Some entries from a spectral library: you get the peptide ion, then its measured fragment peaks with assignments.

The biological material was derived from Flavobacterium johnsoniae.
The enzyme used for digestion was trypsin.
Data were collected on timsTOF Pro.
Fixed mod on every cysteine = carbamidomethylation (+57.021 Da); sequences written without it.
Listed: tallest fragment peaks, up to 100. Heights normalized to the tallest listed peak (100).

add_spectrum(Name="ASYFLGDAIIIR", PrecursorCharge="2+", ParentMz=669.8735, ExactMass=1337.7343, ms2={223.105: 1, 233.167: 2, 283.143: 7, 288.199: (3, "y2"), 304.128: (15, "b3-18"), 307.145: 1, 311.135: 6, 322.139: (11, "b3"), 357.172: 4, 384.262: (3, "y3-17"), 391.173: 1, 398.176: 5, 401.284: (7, "y3"), 425.246: 1, 426.175: 1, 441.214: (12, "a4"), 451.202: (2, "b4-18"), 469.207: (6, "b4"), 470.216: 2, 481.212: 2, 493.246: 4, 509.288: 5, 511.250: (3, "int SYFL"), 514.369: (4, "y4"), 537.280: 5, 554.292: (1, "a5"), 555.309: 3, 564.281: (3, "b5-18"), 571.280: 1, 582.296: (4, "b5"), 585.406: (30, "y5"), 593.318: 1, 621.304: (2, "b6-18"), 657.358: 1, 665.400: 1, 700.437: (14, "y6"), 702.443: 2, 736.335: (2, "b7-18"), 757.457: (100, "y7"), 759.302: 2, 761.316: 2, 779.398: 2, 803.578: 2, 847.368: 1, 870.543: (61, "y8"), 885.424: 1, 999.603: (2, "y9-18"), 1017.609: (32, "y9"), 1019.615: 3, 1179.656: 2, 1180.669: (3, "y10"), 1182.678: 1, 1248.701: 2, 1268.723: 1, 1277.688: 2, 1515.914: 2})
Estimated probability: 99%

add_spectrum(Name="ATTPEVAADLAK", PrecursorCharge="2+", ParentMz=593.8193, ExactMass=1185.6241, ms2={227.102: (2, "int PE"), 256.131: (2, "b3-18"), 272.163: 3, 281.163: 1, 303.160: 1, 315.164: 2, 328.154: 2, 331.233: (1, "y3"), 348.113: 2, 369.732: 1, 372.181: 1, 438.238: 6, 439.222: 1, 442.240: 7, 446.258: (1, "y4"), 457.757: 11, 464.699: 1, 500.273: (5, "y5-17"), 517.287: 3, 529.254: 2, 538.277: 2, 563.303: 2, 569.277: 2, 575.812: 2, 583.274: (4, "int PEVAAD"), 585.826: 2, 588.333: (13, "y6"), 589.219: 1, 595.800: 5, 599.311: (2, "b6"), 628.414: 4, 649.300: 4, 654.329: 1, 665.298: 4, 668.359: 1, 687.405: (16, "y7"), 690.410: 2, 696.362: 3, 743.468: 1, 752.384: 1, 756.474: 2, 762.382: 4, 767.400: 2, 768.419: 3, 769.337: 1, 774.196: 1, 778.426: 3, 798.426: (3, "y8-18"), 806.387: 1, 810.443: 1, 813.441: 2, 816.443: (16, "y8"), 820.368: 2, 829.414: 1, 832.399: 1, 875.465: 7, 894.462: 1, 898.506: 2, 913.500: (100, "y9"), 935.507: 2, 944.544: 3, 945.492: 2, 954.464: 2, 962.502: 4, 996.546: (28, "y10-18"), 997.535: (3, "y10-17"), 1014.548: (28, "y10"), 1017.569: 1, 1058.600: 4, 1151.587: 6, 1167.546: 3, 1171.606: 5, 1185.608: 4, 1187.667: 11, 1829.354: 1})
Estimated probability: 99%

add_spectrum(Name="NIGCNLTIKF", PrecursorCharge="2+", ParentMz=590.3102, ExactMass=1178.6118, ms2={200.139: (2, "a2"), 215.132: 1, 228.132: (3, "b2"), 242.186: (1, "int IK"), 275.080: (1, "int CN"), 277.154: (2, "y2-17"), 294.180: (12, "y2"), 311.172: 1, 332.102: (3, "int GCN"), 343.231: (1, "int TIK"), 388.161: 2, 400.168: 1, 407.265: (4, "y3"), 415.140: 1, 417.192: (3, "a4"), 424.255: 1, 428.168: 1, 437.213: 1, 445.187: (5, "b4"), 451.194: 2, 455.175: 2, 471.200: 2, 483.206: 1, 489.215: (2, "int CNLT"), 501.212: 2, 508.313: (10, "y4"), 511.197: 4, 513.243: 2, 516.284: 2, 518.240: 2, 525.177: 2, 528.224: 9, 530.213: 2, 542.200: (2, "b5-17"), 546.238: 8, 559.251: 3, 568.294: 3, 581.306: (2, "p-18^2"), 587.343: 2, 596.289: 3, 613.310: 4, 621.398: (5, "y5"), 624.278: 5, 631.326: 4, 638.269: 2, 641.307: 17, 642.297: 2, 643.295: 5, 644.311: 2, 651.293: 3, 655.282: (2, "b6-17"), 659.320: 11, 669.303: 3, 672.320: (3, "b6"), 701.394: 4, 718.401: 1, 721.299: 2, 735.439: (9, "y6"), 738.326: 4, 740.331: 1, 745.368: (1, "a7"), 754.389: 1, 755.353: (3, "b7-18"), 756.336: (6, "b7-17"), 764.369: 3, 770.397: 1, 773.361: (4, "b7"), 787.404: 1, 805.402: 1, 814.480: 6, 824.436: 1, 834.383: 2, 841.431: 1, 849.488: 2, 851.403: 1, 852.411: 2, 868.437: (4, "b8-18"), 869.421: (1, "b8-17"), 886.444: (2, "b8"), 895.467: (10, "y7"), 898.471: 1, 906.464: 1, 913.544: 2, 934.480: (4, "y8-18"), 952.491: (100, "y8"), 954.496: 5, 962.481: 1, 963.478: 3, 1065.578: (11, "y9"), 1075.561: 26, 1145.562: 8, 1162.596: 4, 1179.618: (3, "p")})
Estimated probability: 99%

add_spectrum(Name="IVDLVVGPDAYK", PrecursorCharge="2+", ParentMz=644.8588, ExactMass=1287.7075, ms2={213.160: (3, "b2"), 215.102: (3, "int VD"), 229.119: (2, "int DL"), 305.165: 2, 312.231: (2, "int LVV"), 323.139: 2, 328.186: (43, "b3"), 350.126: 2, 357.198: 3, 367.124: 2, 380.246: 2, 386.213: 2, 395.596: 2, 413.171: 2, 413.275: (15, "a4"), 417.143: 2, 419.183: 2, 427.266: 6, 430.193: 1, 440.220: 3, 441.273: (20, "b4"), 444.224: 1, 454.306: 2, 455.251: 2, 458.179: 2, 476.214: 2, 485.283: 2, 494.349: 2, 504.207: 8, 508.308: 3, 511.309: 2, 512.341: (5, "a5"), 513.355: 2, 526.324: 6, 535.320: 4, 536.746: 2, 537.264: 3, 540.338: (26, "b5"), 541.213: 2, 552.343: 2, 556.242: 2, 559.773: 2, 568.332: 2, 572.796: 2, 585.259: 4, 593.292: (12, "y5"), 595.304: 4, 597.328: 2, 603.270: 6, 605.281: 2, 613.813: 4, 614.239: 2, 622.797: 2, 632.308: (3, "y6-18"), 635.263: 2, 638.327: 2, 642.350: 2, 646.792: 2, 650.220: 2, 650.315: (72, "y6"), 659.296: 2, 696.425: (2, "b7"), 702.344: 2, 731.375: (3, "y7-18"), 733.888: 2, 741.440: 2, 749.383: (100, "y7"), 761.437: 7, 768.408: 2, 791.398: 2, 805.425: 2, 813.403: 5, 820.427: 1, 836.401: 2, 848.454: (49, "y8"), 855.481: 3, 858.522: 2, 878.363: 2, 885.430: 2, 890.465: 2, 911.476: 2, 912.483: 5, 926.477: 8, 955.422: 3, 959.499: 4, 961.534: (21, "y9"), 999.497: 2, 1004.525: 2, 1037.538: 2, 1049.666: 2, 1053.625: 2, 1058.559: (3, "y10-18"), 1063.579: 2, 1075.552: 5, 1076.567: (69, "y10"), 1079.574: 5, 1082.099: 2, 1175.635: (8, "y11"), 1177.617: 5, 1615.749: 5})
Estimated probability: 99%

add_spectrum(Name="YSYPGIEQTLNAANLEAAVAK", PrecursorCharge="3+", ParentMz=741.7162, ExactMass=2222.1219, ms2={218.150: (10, "y2"), 233.087: 14, 290.991: 14, 329.185: 14, 339.162: 13, 357.172: 13, 388.247: 13, 396.154: (55, "b3-18"), 398.214: 19, 414.168: (19, "b3"), 429.155: 16, 431.228: (14, "int YPGI"), 437.210: 13, 443.753: (13, "y9^2"), 451.734: 11, 454.188: 10, 459.292: (17, "y5"), 463.750: 11, 466.225: 12, 469.706: 23, 491.266: 10, 500.256: 10, 519.279: 13, 525.275: 14, 534.445: 11, 543.233: 15, 549.303: 14, 550.231: (11, "b5-18"), 553.266: 10, 560.275: 16, 567.778: 14, 583.287: 11, 588.335: (82, "y6"), 593.146: 13, 595.241: 18, 598.321: 15, 600.329: 10, 608.306: 20, 615.798: 11, 625.328: 13, 630.296: 10, 634.808: 10, 642.796: 12, 643.354: (12, "y13^2"), 645.360: 16, 660.337: 14, 663.319: (12, "b6-18"), 681.314: (18, "b6"), 693.132: 14, 701.415: (17, "y7"), 702.429: 46, 705.436: 11, 711.330: 15, 730.332: 14, 771.911: (13, "y15^2"), 794.350: 16, 798.394: 12, 811.386: 10, 815.451: (100, "y8"), 827.418: 24, 828.078: 17, 831.234: 11, 849.448: 12, 853.435: 16, 865.458: 20, 867.434: 10, 869.483: (18, "y9-17"), 874.959: 18, 886.478: 53, 887.141: 16, 896.988: (48, "y18-17^2"), 907.494: 12, 938.432: (15, "b8"), 941.440: 17, 957.533: (42, "y10"), 967.528: 11, 975.494: 15, 1021.464: (47, "b9-18"), 1037.002: 11, 1040.487: 10, 1055.544: 12, 1064.545: 14, 1071.589: (34, "y11"), 1073.586: 39, 1089.493: 15, 1125.578: 12, 1134.558: (10, "b10-18"), 1142.546: 14, 1151.432: 10, 1152.548: (27, "b10"), 1153.582: 10, 1158.578: 16, 1175.580: 13, 1195.573: 13, 1245.563: 10, 1267.605: 25, 1353.708: 11, 1441.718: 48, 1795.941: 25, 1809.986: (99, "y18")})
Estimated probability: 99%